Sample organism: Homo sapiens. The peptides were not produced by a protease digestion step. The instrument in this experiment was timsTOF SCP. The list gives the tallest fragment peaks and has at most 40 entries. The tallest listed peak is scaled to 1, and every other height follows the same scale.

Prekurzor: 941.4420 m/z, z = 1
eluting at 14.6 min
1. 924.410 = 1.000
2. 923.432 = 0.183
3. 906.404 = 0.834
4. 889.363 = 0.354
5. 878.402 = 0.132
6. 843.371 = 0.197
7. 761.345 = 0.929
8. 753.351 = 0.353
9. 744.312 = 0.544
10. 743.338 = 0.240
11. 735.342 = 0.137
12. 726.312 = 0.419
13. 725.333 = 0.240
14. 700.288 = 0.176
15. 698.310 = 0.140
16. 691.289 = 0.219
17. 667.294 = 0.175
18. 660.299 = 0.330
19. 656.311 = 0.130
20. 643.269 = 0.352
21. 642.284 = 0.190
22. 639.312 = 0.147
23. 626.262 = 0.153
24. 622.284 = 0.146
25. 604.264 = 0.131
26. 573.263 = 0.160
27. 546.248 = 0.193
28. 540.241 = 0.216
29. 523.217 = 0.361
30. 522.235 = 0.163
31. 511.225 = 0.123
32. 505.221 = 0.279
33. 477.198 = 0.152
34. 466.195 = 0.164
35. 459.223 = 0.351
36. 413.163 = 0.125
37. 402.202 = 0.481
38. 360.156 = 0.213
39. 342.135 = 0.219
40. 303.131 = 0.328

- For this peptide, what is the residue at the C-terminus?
  Y, that is, tyrosine.

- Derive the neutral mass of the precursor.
  That works out to 940.435 Da: (m/z − 1.00728) × 1.

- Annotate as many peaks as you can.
    540.241 y5
  639.312 y6
  753.351 y7
  303.131 b3
  402.202 b4
  459.223 b5
  546.248 b6
  660.299 b7
  761.345 b8
  466.195 y4-NH3
  522.235 y5-H2O
  523.217 y5-NH3
  622.284 y6-NH3
  735.342 y7-H2O
  642.284 b7-H2O
  643.269 b7-NH3
  743.338 b8-H2O
  744.312 b8-NH3
  923.432 parent-H2O
  924.410 parent-NH3
  360.156 internal GSNT

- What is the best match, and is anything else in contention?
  {"STNVGSNTY-[Amidated]": "firm"}

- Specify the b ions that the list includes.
  b3, b4, b5, b6, b7 and b8.

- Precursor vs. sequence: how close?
  We calculate m/z 941.4323, so the error is +10.3 ppm.

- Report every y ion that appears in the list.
  y5, y6 and y7.